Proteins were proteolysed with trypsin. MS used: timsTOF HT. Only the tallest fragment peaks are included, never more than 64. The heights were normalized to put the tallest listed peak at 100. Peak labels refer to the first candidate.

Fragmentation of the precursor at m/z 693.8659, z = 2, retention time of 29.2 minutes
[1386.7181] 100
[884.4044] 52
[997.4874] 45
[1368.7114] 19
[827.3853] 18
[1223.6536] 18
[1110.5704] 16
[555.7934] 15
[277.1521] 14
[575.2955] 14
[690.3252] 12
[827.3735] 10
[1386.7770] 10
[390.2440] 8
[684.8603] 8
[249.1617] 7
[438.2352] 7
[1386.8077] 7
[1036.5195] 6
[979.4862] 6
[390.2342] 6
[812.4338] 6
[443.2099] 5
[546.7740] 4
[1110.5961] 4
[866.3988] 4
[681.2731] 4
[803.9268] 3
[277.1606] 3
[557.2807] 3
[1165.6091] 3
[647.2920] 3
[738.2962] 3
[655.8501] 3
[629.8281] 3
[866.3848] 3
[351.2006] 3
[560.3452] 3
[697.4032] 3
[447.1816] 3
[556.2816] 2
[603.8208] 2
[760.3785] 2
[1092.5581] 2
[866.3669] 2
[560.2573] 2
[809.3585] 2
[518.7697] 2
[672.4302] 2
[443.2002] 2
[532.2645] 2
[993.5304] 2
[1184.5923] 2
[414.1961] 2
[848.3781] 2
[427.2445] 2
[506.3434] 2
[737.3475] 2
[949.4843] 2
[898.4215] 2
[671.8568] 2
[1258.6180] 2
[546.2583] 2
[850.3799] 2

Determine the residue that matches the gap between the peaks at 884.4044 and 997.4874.
The two peaks differ by 113.0830; this matches leucine or isoleucine (L/I), residue mass 113.0841.

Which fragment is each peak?
351.2006 [y3]; 438.2352 [y4]; 575.2955 [y5]; 690.3252 [y6]; 827.3853 [y7]; 414.1961 [y7++]; 884.4044 [y8]; 997.4874 [y9]; 1110.5704 [y10]; 555.7934 [y10++]; 1223.6536 [y11]; 277.1521 [b2]; 390.2342 [b3]; 560.3452 [b5]; 697.4032 [b6]; 812.4338 [b7]; 949.4843 [b8]; 1036.5195 [b9]; 518.7697 [b9++]; 557.2807 [y5-H2O]; 809.3585 [y7-H2O]; 866.3848 [y8-H2O]; 979.4862 [y9-H2O]; 1092.5581 [y10-H2O]; 546.7740 [y10-H2O++]; 603.8208 [y11-NH3++]; 249.1617 [a2]; 684.8603 [parent-H2O++]; 1386.7181 [parent]

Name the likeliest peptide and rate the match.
{"YLIIGHDHSFGK": 0.99}

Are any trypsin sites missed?
None.